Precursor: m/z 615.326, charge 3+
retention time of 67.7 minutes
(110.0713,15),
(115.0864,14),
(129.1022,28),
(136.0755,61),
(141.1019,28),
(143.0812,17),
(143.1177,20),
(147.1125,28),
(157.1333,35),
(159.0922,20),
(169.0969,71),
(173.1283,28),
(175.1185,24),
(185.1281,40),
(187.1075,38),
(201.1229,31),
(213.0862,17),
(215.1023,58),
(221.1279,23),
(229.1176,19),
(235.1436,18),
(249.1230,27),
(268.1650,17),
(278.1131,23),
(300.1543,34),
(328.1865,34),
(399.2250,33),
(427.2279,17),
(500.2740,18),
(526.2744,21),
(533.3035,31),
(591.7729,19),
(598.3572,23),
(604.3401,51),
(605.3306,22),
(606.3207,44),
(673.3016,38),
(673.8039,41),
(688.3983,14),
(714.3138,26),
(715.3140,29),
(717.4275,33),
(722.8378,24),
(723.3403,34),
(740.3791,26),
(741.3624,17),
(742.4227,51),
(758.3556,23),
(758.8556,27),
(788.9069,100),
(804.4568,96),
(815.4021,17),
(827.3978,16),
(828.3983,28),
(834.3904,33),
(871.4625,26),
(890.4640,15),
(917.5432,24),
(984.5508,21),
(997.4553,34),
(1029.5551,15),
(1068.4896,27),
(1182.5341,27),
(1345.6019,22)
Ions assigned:
ion	m/z
y1 +R	175.1185
y6	688.3983
y13^2	740.3791
y14^2 +P	788.9069
y14^3	526.2744
b2 +AP	169.0969
b3 +V	268.1650
b8-H2O	815.4021
a2	141.1019
imm H	110.0713
Proposed sequence: APVPPQQDSVHTDLALR
ID confidence: probable, 90%
Measured neutral mass: 1842.956 Da
Probable co-eluting peptide: VDLAVYNAYNDTKNDK (3+), giving y1 147.1125, b2 215.1023, b3 328.1865, b4 399.2250, y7 834.3904, y8 997.4553, y9 1068.4896, y10 1182.5341, y11 1345.6019

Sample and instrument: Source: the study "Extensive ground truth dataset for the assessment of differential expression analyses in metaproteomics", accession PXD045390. Enzyme: trypsin. Setup: Orbitrap Exploris 480, HCD.